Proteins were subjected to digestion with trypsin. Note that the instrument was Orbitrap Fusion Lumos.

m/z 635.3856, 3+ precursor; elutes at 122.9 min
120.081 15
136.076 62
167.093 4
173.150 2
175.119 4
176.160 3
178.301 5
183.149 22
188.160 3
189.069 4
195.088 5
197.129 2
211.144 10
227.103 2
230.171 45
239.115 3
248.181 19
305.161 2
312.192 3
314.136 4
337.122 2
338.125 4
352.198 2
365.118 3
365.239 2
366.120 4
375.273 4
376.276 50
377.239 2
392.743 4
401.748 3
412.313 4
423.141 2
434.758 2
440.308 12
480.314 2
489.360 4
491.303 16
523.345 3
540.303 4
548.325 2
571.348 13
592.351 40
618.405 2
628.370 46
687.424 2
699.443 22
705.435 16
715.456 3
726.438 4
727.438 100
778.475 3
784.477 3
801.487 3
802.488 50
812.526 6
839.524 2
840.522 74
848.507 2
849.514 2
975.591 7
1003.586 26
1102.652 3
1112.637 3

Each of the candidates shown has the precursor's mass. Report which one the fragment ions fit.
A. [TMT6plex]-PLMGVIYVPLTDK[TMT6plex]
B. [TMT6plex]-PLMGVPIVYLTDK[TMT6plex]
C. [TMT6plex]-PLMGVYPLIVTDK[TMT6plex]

Candidate A. For the b and y ions, the match counts are 13 for A, 9 for B and 7 for C.

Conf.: 0.99
Fragment matches: y1 (376.276) | y2 (491.303) | y3 (592.351) | y4 (705.435) | y5 (802.488) | y5 2+ (401.748) | b2 (440.308) | b3 (571.348) | b4 (628.370) | b5 (727.438) | b6 (840.522) | b7 (1003.586) | b8 (1102.652) | y4-H2O (687.424) | y5-H2O (784.477) | y5-H2O 2+ (392.743) | a2 (412.313) | a5 (699.443) | a6 (812.526) | a7 (975.591) | int(PL-CO) (183.149) | int(MG) (189.069) | int(VP) (197.129) | int(PL) (211.144) | int(PLT) (312.192) | immonium Y (136.076) | whole tag (230.171)